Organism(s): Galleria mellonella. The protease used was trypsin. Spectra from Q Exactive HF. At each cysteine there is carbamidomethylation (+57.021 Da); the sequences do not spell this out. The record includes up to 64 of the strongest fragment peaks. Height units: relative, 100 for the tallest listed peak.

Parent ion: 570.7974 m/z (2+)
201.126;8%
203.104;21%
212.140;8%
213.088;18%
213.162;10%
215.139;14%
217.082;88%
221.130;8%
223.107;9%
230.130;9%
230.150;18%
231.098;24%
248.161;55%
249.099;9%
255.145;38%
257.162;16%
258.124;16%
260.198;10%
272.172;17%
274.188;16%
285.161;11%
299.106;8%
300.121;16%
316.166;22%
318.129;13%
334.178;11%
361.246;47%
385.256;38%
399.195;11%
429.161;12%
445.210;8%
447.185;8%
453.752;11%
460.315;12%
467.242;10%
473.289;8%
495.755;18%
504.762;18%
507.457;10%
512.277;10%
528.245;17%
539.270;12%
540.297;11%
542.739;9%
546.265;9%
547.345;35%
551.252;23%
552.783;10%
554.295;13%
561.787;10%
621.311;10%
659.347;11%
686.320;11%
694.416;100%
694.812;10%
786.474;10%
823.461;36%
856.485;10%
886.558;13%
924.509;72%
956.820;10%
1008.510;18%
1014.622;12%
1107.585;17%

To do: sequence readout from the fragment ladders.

For precursor m/z 570.7974 and charge 2+: neutral mass 1139.580 Da.

y series, read from the C-terminus, beginning at water plus a proton (19.018):
y2 248.161: +229.143 = a gap, perhaps K + T
y3 361.246: +113.085 = L/I
y4 460.315: +99.069 = V
y5 547.345: +87.030 = S
y6 694.416: +147.071 = F
y7 823.461: +129.045 = E
y8 924.509: +101.048 = T
From the final y ion to the whole peptide (MH+): 216.08 = a gap, perhaps D + T, or E + S

Beginning at a proton (1.007), read the b ions from the N-terminus:
b2 217.082: +216.075 = a gap, perhaps D + T, or E + S
b3 318.129: +101.047 = T

What the steps support is <gap 216.075>TEFSVL<gap 229.143>; they leave the rest open. L is written for L/I.

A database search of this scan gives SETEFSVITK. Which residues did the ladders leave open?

216.075 = SE (calculated 216.075)
229.143 = TK (calculated 229.143)
Peptide mass: 1139.571 Da (calculated).

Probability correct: 99%
Assignments:
- int. ET-CO, 203.104
- int. ET-H2O, 213.088
- int. VI, 213.162
- int. IT, 215.139
- b2, 217.082
- y2-H2O, 230.150
- int. ET, 231.098
- y2, 248.161
- b3-H2O, 300.121
- int. FSV-H2O, 316.166
- b3, 318.129
- int. FSV, 334.178
- y3, 361.246
- b4-H2O, 429.161
- y8-H2O(2+), 453.752
- y4, 460.315
- y5, 547.345
- parent-H2O(2+), 561.787
- y6, 694.416
- y7, 823.461
- y8, 924.509